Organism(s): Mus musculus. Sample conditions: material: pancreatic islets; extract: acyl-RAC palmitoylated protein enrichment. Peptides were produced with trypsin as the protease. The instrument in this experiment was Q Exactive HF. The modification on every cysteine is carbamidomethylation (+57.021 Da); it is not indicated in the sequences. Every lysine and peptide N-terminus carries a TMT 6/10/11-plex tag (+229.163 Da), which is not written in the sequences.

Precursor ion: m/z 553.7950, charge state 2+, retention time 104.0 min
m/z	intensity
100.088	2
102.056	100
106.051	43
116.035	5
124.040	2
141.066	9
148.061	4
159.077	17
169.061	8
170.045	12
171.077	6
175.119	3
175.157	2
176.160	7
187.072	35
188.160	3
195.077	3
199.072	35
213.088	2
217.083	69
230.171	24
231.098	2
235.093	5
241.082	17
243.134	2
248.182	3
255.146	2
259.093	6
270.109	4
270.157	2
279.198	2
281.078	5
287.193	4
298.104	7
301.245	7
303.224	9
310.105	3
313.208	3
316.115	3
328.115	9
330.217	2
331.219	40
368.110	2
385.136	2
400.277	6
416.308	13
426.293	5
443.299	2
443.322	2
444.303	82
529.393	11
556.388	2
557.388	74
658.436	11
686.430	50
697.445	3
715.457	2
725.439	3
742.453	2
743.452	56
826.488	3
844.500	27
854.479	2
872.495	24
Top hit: TLLEGEES
Confidence in the match: 0.99
Not ruled out: -
PTMs: only the fixed ones
Matched intensity: 82%
Bonds covered: 7 of 7
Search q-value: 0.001
Taxon: Homo sapiens
Residues the ladder does not order: none
Fragment ions: 102.06 [imm E], 106.05 [y1], 159.08 [internal EG-CO], 169.06 [internal EG-H2O], 187.07 [internal EG], 217.08 [y2-H2O], 230.17 [tag ion], 231.10 [internal EE-CO], 235.09 [y2], 241.08 [internal EE-H2O], 243.13 [internal LE], 259.09 [internal EE], 298.10 [internal EGE-H2O], 303.22 [a1], 316.12 [internal EGE], 331.22 [b1], 416.31 [a2], 426.29 [b2-H2O], 444.30 [b2], 529.39 [a3], 557.39 [b3], 658.44 [a4], 686.43 [b4], 715.46 [a5], 725.44 [b5-H2O], 743.45 [b5], 844.50 [a6], 854.48 [b6-H2O], 872.50 [b6]